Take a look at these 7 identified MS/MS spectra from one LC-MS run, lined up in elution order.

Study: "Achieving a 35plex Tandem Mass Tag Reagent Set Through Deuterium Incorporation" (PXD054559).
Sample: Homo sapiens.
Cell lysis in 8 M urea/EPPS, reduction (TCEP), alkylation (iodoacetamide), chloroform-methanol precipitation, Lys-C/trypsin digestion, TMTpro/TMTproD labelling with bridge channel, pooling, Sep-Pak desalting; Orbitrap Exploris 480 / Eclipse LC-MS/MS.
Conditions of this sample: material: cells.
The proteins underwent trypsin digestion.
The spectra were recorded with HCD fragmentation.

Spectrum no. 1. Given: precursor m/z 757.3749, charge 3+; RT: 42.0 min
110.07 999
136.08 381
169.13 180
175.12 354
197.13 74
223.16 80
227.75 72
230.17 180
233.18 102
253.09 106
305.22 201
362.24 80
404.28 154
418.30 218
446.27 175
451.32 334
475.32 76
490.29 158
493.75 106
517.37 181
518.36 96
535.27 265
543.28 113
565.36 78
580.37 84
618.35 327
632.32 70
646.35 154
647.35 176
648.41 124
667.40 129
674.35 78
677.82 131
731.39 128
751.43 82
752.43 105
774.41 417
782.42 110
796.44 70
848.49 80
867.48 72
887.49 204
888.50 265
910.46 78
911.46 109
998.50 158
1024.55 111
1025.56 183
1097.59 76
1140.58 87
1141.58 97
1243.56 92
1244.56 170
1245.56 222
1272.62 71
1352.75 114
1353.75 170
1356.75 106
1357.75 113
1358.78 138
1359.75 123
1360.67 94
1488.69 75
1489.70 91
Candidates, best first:
1) (tmtpro)-GQQYESMDHIQAELSAR via the M+3 peak	0.99
Modifications: a TMTpro tag on the N-terminus
Formula: C89[13C]7H152N26[15N]2O33S
Bonds covered: 10 of 16
Order taken from the database: Y4-E5, S6-D8, A12-E13, L14-A16
Peak labels:
| m/z | ion |
|---|---|
| 110.07 | imm H |
| 136.08 | imm Y |
| 175.12 | y1 |
| 305.22 | tag ion |
| 362.24 | b1 |
| 446.27 | y4 |
| 490.29 | b2 |
| 618.35 | b3 |
| 646.35 | y6 |
| 647.35 | y6 iso1 |
| 774.41 | y7 |
| 887.49 | y8 |
| 888.50 | y8 iso1 |
| 910.46 | b5 |
| 911.46 | b5 iso1 |
| 1024.55 | y9 |
| 1025.56 | y9 iso1 |
| 1243.56 | b8 |
| 1244.56 | b8 iso1 |
| 1245.56 | b8 iso2 |

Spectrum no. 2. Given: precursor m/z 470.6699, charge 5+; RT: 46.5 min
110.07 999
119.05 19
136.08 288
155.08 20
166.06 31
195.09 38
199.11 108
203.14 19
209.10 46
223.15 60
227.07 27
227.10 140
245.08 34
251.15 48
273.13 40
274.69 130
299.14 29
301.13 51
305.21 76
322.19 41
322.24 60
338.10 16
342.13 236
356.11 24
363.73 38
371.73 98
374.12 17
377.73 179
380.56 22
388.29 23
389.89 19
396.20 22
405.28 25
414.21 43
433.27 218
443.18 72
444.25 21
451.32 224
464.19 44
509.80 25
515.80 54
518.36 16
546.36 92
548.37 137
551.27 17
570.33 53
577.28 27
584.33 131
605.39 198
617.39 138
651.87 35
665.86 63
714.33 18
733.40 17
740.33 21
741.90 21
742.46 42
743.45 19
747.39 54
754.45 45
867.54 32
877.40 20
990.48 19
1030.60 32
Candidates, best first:
1) (tmtpro)-QLAHIYHYYIHGPK(tmtpro) via the M+1 peak	0.99
Modifications: a TMTpro tag on the N-terminus and a TMTpro tag on K14
Formula: C100[13C]14H168N24[15N]4O25
Bonds covered: 13 of 13
Order taken from the database: none
Peak labels:
| m/z | ion |
|---|---|
| 110.07 | imm H |
| 136.08 | imm Y |
| 155.08 | internal-GP |
| 195.09 | internal-HG |
| 209.10 | internal-AH |
| 223.15 | internal-HI-CO |
| 251.15 | internal-HI |
| 273.13 | internal-YH-CO |
| 274.69 | y2 2+ |
| 301.13 | internal-YH |
| 305.21 | tag ion |
| 322.19 | internal-LAH |
| 371.73 | y4 2+ |
| 377.73 | b4 2+ |
| 389.89 | b7 3+ |
| 405.28 | a1 |
| 414.21 | internal-HIY |
| 433.27 | b1 |
| 444.25 | b8 3+ |
| 451.32 | y1 |
| 464.19 | internal-YHY |
| 509.80 | y6 2+ |
| 515.80 | b6 2+ |
| 518.36 | a2 |
| 546.36 | b2 |
| 548.37 | y2 |
| 551.27 | internal-HIYH |
| 577.28 | internal-IYHY |
| 584.33 | b7 2+ |
| 605.39 | y3 |
| 617.39 | b3 |
| 665.86 | b8 2+ |
| 742.46 | y4 |
| 747.39 | b9 2+ |
| 754.45 | b4 |
| 867.54 | b5 |
| 1030.60 | b6 |

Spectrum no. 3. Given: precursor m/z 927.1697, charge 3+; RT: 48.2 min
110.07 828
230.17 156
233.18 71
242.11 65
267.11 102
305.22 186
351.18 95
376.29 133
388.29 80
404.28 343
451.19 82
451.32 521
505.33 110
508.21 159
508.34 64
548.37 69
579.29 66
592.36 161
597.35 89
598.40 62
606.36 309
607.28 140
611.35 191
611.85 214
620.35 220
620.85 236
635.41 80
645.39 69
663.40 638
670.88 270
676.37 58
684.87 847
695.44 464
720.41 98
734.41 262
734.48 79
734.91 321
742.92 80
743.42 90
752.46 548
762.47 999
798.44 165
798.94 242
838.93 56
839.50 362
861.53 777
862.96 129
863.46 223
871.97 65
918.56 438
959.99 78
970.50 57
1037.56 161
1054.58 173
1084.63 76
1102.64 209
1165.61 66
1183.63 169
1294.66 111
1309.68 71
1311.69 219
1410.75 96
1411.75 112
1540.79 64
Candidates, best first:
1) (tmtpro)-VTSAVVGPSHEVQEQSSGPFK(tmtpro) via the M+1 peak	0.99
Modifications: a TMTpro tag on the N-terminus and a TMTpro tag on K21
Formula: C110[13C]14H198N28[15N]4O39
Bonds covered: 17 of 20
Order taken from the database: P8-S9, Q15-S16, P19-F20
Peak labels:
| m/z | ion |
|---|---|
| 110.07 | imm H |
| 242.11 | internal-GPS |
| 267.11 | internal-HE |
| 305.22 | tag ion |
| 376.29 | a1 |
| 404.28 | b1 |
| 451.19 | internal-PSHE |
| 451.32 | y1 |
| 505.33 | b2 |
| 592.36 | b3 |
| 611.35 | b10-H2O 2+ |
| 611.85 | b10-H2O 2+ iso1 |
| 620.35 | b10 2+ |
| 620.85 | b10 2+ iso1 |
| 635.41 | a4 |
| 645.39 | b4-H2O |
| 663.40 | b4 |
| 684.87 | b11 2+ |
| 695.44 | y3 |
| 734.41 | b12 2+ |
| 734.48 | a5 |
| 734.91 | b12 2+ iso1 |
| 752.46 | y4 |
| 762.47 | b5 |
| 798.44 | b13 2+ |
| 798.94 | b13 2+ iso1 |
| 838.93 | y12 2+ |
| 839.50 | y5 |
| 861.53 | b6 |
| 862.96 | b14 2+ |
| 863.46 | b14 2+ iso1 |
| 918.56 | b7 |
| 970.50 | b16 2+ |
| 1037.56 | y7-NH3 |
| 1054.58 | y7 |
| 1084.63 | b9-H2O |
| 1102.64 | b9 |
| 1165.61 | y8-H2O |
| 1183.63 | y8 |
| 1294.66 | y9-NH3 |
| 1311.69 | y9 |
| 1410.75 | y10 |
| 1411.75 | y10 iso1 |

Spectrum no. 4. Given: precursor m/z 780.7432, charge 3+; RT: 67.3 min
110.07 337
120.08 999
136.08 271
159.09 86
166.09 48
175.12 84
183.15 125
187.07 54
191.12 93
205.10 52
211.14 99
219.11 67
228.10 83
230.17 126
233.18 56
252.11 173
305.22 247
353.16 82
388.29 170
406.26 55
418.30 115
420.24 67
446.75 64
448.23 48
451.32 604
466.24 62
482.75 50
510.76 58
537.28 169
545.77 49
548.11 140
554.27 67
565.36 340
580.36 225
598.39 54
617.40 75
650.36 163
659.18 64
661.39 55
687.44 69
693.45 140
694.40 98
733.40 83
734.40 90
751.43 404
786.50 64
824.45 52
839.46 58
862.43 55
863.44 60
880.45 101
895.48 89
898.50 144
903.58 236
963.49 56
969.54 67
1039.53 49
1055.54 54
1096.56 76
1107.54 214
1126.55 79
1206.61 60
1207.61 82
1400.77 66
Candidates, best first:
1) NHTLALTETGSVFAFGENK(tmtpro)	0.99
Modifications: a TMTpro tag on K19
Formula: C98[13C]7H163N25[15N]2O33
Bonds covered: 12 of 18
Order taken from the database: N1-H2, T7-E8, T9-F13
Peak labels:
| m/z | ion |
|---|---|
| 110.07 | imm H |
| 120.08 | imm F |
| 187.07 | internal-GE |
| 191.12 | internal-FA-CO |
| 205.10 | internal-FG |
| 219.11 | internal-FA |
| 252.11 | b2 |
| 305.22 | tag ion |
| 353.16 | b3 |
| 448.23 | b4-H2O |
| 451.32 | y1 |
| 466.24 | b4 |
| 510.76 | b10-H2O 2+ |
| 537.28 | b5 |
| 554.27 | b11-H2O 2+ |
| 565.36 | y2 |
| 650.36 | b6 |
| 694.40 | y3 |
| 733.40 | b7-H2O |
| 734.40 | y4-NH3 |
| 751.43 | y4 |
| 862.43 | b8-H2O |
| 863.44 | b8-H2O iso1 |
| 880.45 | b8 |
| 898.50 | y5 |
| 963.49 | b9-H2O |
| 969.54 | y6 |
| 1107.54 | b11-H2O |
| 1206.61 | b12-H2O |
| 1207.61 | b12-NH3 |

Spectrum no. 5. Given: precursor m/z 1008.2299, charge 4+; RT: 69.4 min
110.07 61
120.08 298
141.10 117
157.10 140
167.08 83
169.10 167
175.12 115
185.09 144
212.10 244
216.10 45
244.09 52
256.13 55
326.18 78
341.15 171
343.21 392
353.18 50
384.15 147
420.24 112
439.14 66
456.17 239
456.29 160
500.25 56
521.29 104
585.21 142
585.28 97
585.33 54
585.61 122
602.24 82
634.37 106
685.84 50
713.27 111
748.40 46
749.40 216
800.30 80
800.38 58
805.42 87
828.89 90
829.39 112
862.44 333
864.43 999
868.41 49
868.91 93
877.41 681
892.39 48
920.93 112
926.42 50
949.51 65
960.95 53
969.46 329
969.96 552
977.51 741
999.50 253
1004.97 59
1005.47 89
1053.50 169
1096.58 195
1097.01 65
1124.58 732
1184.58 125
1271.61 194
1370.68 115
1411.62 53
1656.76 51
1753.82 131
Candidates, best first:
1) (tmtpro)-DTLDDLFPNEDEQSPAPSPGGGDVSGQHGGYEIPAR via the M+1 peak	0.95
Modifications: a TMTpro tag on the N-terminus
Formula: C166[13C]7H259N45[15N]2O64
Bonds covered: 26 of 35
Order taken from the database: P8-Q13, G21-D23, G26-Q27, P34-A35
Peak labels:
| m/z | ion |
|---|---|
| 110.07 | imm H |
| 120.08 | imm F |
| 141.10 | internal-PA-CO |
| 157.10 | internal-SP-CO |
| 167.08 | internal-SP-H2O |
| 169.10 | internal-PA |
| 175.12 | y1 |
| 185.09 | internal-SP |
| 212.10 | internal-PN |
| 216.10 | internal-QS |
| 244.09 | internal-NE |
| 256.13 | internal-SPA |
| 326.18 | y3-NH3 |
| 341.15 | internal-PNE |
| 343.21 | y3 |
| 353.18 | internal-SPAP |
| 384.15 | internal-PGGGD |
| 420.24 | b1 |
| 456.17 | internal-PNED |
| 456.29 | y4 |
| 500.25 | y9 2+ |
| 521.29 | b2 |
| 585.21 | internal-PNEDE |
| 585.28 | y18 3+ |
| 585.33 | y5 |
| 585.61 | y18 3+ iso1 |
| 634.37 | b3 |
| 685.84 | y13 2+ |
| 713.27 | internal-PNEDEQ |
| 748.40 | y6 |
| 749.40 | b4 |
| 800.38 | y16 2+ |
| 805.42 | y7 |
| 828.89 | y17 2+ |
| 829.39 | y17 2+ iso1 |
| 862.44 | y8 |
| 864.43 | b5 |
| 868.41 | y18-H2O 2+ |
| 868.91 | y18-NH3 2+ |
| 877.41 | y18 2+ |
| 920.93 | y19 2+ |
| 949.51 | a6 |
| 969.46 | y20 2+ |
| 969.96 | y20 2+ iso1 |
| 977.51 | b6 |
| 999.50 | y9 |
| 1004.97 | y21 2+ |
| 1005.47 | y21 2+ iso1 |
| 1053.50 | y22 2+ |
| 1096.58 | a7 |
| 1097.01 | y23 2+ |
| 1124.58 | b7 |
| 1184.58 | y11 |
| 1271.61 | y12 |
| 1370.68 | y13 |
| 1656.76 | y17 |
| 1753.82 | y18 |

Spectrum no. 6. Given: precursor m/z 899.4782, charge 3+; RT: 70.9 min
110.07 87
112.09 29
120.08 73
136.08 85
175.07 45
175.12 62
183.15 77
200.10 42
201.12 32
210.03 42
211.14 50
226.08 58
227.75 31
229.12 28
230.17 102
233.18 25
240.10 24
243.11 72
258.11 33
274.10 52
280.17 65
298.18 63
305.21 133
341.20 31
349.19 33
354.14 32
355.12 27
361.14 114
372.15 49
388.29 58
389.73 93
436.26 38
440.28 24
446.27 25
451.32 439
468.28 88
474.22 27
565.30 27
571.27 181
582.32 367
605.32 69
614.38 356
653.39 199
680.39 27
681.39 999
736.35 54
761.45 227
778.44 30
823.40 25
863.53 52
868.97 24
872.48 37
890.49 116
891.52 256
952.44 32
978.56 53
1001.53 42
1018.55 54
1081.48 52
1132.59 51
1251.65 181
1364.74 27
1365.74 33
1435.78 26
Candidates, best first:
1) (tmtpro)-YNVPISSADIAQNQEFYK(tmtpro) via the M+1 peak	0.95
Modifications: a TMTpro tag on the N-terminus and a TMTpro tag on K18
Formula: C110[13C]14H189N25[15N]4O37
Bonds covered: 15 of 17
Order taken from the database: S7-D9
Peak labels:
| m/z | ion |
|---|---|
| 120.08 | imm F |
| 136.08 | imm Y |
| 175.07 | internal-SS |
| 183.15 | internal-PI-CO |
| 200.10 | internal-AQ |
| 201.12 | internal-IS |
| 211.14 | internal-PI |
| 229.12 | internal-DI |
| 240.10 | internal-QE-H2O |
| 243.11 | internal-QN |
| 258.11 | internal-QE |
| 274.10 | internal-SAD |
| 280.17 | internal-PIS-H2O |
| 298.18 | internal-PIS |
| 305.21 | tag ion |
| 354.14 | internal-NQE-H2O |
| 361.14 | internal-SSAD |
| 372.15 | internal-NQE |
| 440.28 | a1 |
| 451.32 | y1 |
| 468.28 | b1 |
| 565.30 | b2-NH3 |
| 571.27 | internal-PISSAD |
| 582.32 | b2 |
| 614.38 | y2 |
| 653.39 | a3 |
| 681.39 | b3 |
| 761.45 | y3 |
| 778.44 | b4 |
| 863.53 | a5 |
| 872.48 | y4-H2O |
| 890.49 | y4 |
| 891.52 | b5 |
| 978.56 | b6 |
| 1001.53 | y5-NH3 |
| 1018.55 | y5 |
| 1132.59 | y6 |
| 1251.65 | b9 |
| 1364.74 | b10 |
| 1365.74 | b10 iso1 |
| 1435.78 | b11 |

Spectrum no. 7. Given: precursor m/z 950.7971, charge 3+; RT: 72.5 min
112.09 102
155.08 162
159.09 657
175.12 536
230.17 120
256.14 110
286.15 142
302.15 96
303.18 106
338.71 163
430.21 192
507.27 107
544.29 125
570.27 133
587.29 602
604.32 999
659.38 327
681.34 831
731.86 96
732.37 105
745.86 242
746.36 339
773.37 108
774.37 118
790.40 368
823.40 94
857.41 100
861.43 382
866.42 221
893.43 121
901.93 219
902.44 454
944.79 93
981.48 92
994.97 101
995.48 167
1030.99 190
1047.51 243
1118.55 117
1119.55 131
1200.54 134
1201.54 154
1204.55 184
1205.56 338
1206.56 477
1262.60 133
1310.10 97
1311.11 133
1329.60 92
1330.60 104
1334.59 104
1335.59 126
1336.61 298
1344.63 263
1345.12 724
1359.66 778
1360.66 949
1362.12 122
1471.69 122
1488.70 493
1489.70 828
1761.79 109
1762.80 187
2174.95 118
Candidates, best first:
1) (tmtpro)-GASRPWEGTDEPGSAWAWPGFQR via the M+1 peak	0.99
Modifications: a TMTpro tag on the N-terminus
Formula: C123[13C]7H182N34[15N]2O37
Bonds covered: 13 of 22
Order taken from the database: G1-R4, P5-E7, G8-D10, G13-S14, G20-F21
Peak labels:
| m/z | ion |
|---|---|
| 112.09 | imm R-NH3 |
| 155.08 | internal-PG |
| 159.09 | imm W |
| 175.12 | y1 |
| 286.15 | y2-NH3 |
| 302.15 | internal-PGF |
| 303.18 | y2 |
| 338.71 | b4 2+ |
| 430.21 | internal-PGFQ |
| 507.27 | y4 |
| 570.27 | internal-PGSAWA |
| 587.29 | y5-NH3 |
| 604.32 | y5 |
| 659.38 | b4-NH3 |
| 681.34 | b10 2+ |
| 745.86 | b11 2+ |
| 746.36 | b11 2+ iso1 |
| 773.37 | y6-NH3 |
| 774.37 | y6-NH3 iso1 |
| 790.40 | y6 |
| 857.41 | b14-H2O 2+ |
| 861.43 | y7 |
| 866.42 | b14 2+ |
| 901.93 | b15 2+ |
| 902.44 | b15 2+ iso1 |
| 994.97 | b16 2+ |
| 995.48 | b16 2+ iso1 |
| 1047.51 | y8 |
| 1118.55 | y9 |
| 1119.55 | y9 iso1 |
| 1200.54 | y21-NH3 2+ |
| 1262.60 | y11 |
| 1359.66 | y12 |
| 1360.66 | y12 iso1 |
| 1488.70 | y13 |
| 1489.70 | y13 iso1 |
| 1761.79 | y16 |
| 1762.80 | y16 iso1 |